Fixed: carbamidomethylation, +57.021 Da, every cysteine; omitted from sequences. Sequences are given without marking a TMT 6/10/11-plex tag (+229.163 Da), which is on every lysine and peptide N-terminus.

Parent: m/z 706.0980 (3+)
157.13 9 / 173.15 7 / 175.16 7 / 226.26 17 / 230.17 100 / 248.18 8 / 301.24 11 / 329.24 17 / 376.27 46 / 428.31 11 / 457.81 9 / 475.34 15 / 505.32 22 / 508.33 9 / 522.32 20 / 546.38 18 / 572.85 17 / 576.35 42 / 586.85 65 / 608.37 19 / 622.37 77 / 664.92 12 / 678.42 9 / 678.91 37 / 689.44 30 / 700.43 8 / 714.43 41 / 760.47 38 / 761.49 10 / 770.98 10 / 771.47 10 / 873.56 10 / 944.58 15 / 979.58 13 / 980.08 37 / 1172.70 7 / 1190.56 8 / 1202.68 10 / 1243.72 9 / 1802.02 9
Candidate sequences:
- VVKEEEAIALAEK (prob. 0.99)
PTMs: only the fixed ones
Precursor error: -1.8 ppm
Matched intensity: 73%
Bond coverage: 11 of 12
Protein: Ras-related protein Rab-27A (RAB27A, P51159)
Position in protein: 142-154
Observed mass: 2115.272 Da
Peak annotations: 376.27 [y1] | 505.32 [y2] | 576.35 [y3] | 689.44 [y4] | 760.47 [y5] | 873.56 [y6] | 944.58 [y7] | 1202.68 [y9] | 329.24 [b1] | 428.31 [b2] | 457.81 [b4^2] | 522.32 [b5^2] | 1172.70 [b6] | 586.85 [b6^2] | 1243.72 [b7] | 622.37 [b7^2] | 678.91 [b8^2] | 714.43 [b9^2] | 770.98 [b10^2] | 301.24 [a1] | 700.43 [precursor-17^3] | 230.17 [tag ion]

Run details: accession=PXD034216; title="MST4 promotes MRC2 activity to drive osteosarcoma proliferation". Species: Homo sapiens. Sample conditions: strain: SaOS-2; material: osteosarcoma cells; tmt mix: MST4 overexpression and empty vector control, three replicates each. Digest: trypsin. The fragmentation method was HCD, and the measurements were made on Orbitrap Fusion.